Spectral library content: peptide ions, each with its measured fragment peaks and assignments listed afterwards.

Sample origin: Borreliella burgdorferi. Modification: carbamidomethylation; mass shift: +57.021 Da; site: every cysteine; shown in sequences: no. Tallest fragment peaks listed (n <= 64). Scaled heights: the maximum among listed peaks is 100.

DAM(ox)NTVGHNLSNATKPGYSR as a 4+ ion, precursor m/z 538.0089
110.071:9 (immonium H)
120.081:6
129.102:64
130.086:9
136.076:7 (immonium Y)
141.066:6
145.097:7
147.113:18
158.093:14 (y1-NH3)
159.077:25 (a2)
173.092:21
173.129:6
175.119:8 (y1)
186.087:10
187.072:10 (b2)
196.145:7
201.087:23
224.140:7
226.119:13
230.150:8
244.130:7
249.160:7
261.156:26
277.155:7
288.133:6
288.204:5
290.149:17 (y5 2+)
315.204:24
324.156:6
330.130:11
330.678:6
334.108:5 (b3)
391.199:8
424.221:10
478.206:6
482.238:10 (y4)
501.592:6
505.769:8
521.272:7
534.282:5 (y15 3+)
540.777:6 (y10 2+)
579.290:100 (y5)
597.820:5
600.305:7
605.975:6 (y17 3+)
631.326:23
654.342:8 (y12 2+)
654.990:7 (y18 3+)
707.386:11 (y6)
720.351:12
733.424:8
744.408:13
751.382:11 (y14 2+)
752.357:12
801.420:5
802.468:8
808.431:11 (y7)
873.452:17
879.470:6 (y8)
889.501:25
962.494:8
964.450:8
1080.545:7 (y10)
1214.581:5
Probability correct: 99%

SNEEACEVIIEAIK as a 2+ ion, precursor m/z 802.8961
102.055:14 (immonium E)
110.071:11
129.102:27 (y1-H2O)
130.086:13 (y1-NH3)
136.076:54
147.113:35 (y1)
157.061:19
174.087:12 (a2)
178.210:17
185.056:28 (b2-NH3)
202.082:100 (b2)
241.082:18 (internal EE-H2O)
244.093:13 (internal NE)
259.093:19 (internal EE)
260.197:24 (y2)
284.161:10
290.081:19 (internal CE)
300.156:10
314.099:40 (b3-NH3)
314.172:18 (internal IEA)
331.126:46 (b3)
331.235:26 (y3)
361.118:18 (internal EAC)
389.150:32 (internal CEV)
397.137:13
415.147:12
425.131:13
427.256:17 (internal IIEA)
442.267:11 (y4-H2O)
443.142:13 (b4-NH3)
460.188:12 (internal ACEV)
460.278:44 (y4)
502.234:15 (internal CEVI)
561.361:17
573.271:17
573.362:50 (y5)
579.340:17
589.230:13
674.446:20
686.447:57 (y6)
702.314:21
745.484:30
774.485:10
785.515:39 (y7)
815.398:24
886.433:11
908.546:15
914.558:44 (y8)
928.921:21
929.419:31
937.924:21
938.426:28
945.592:12
976.950:10
985.459:18
994.466:17
1036.605:13
1051.008:13
1074.588:75 (y9)
1145.625:82 (y10)
1156.669:22
1157.673:42
1274.668:43 (y11)
1403.713:15 (y12)
Probability correct: 99%

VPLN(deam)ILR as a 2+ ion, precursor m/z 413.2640
64.841:7
66.975:8
70.066:65 (immonium P)
72.081:36 (immonium V)
86.097:39 (immonium L/I)
166.272:9
175.118:12 (y1)
181.791:8
183.149:70 (internal PL-CO)
201.123:9
211.144:12 (internal PL)
288.204:100 (y2)
363.729:19 (y6 2+)
516.312:35 (y4)
629.393:15 (y5)
711.305:9
Probability correct: 99%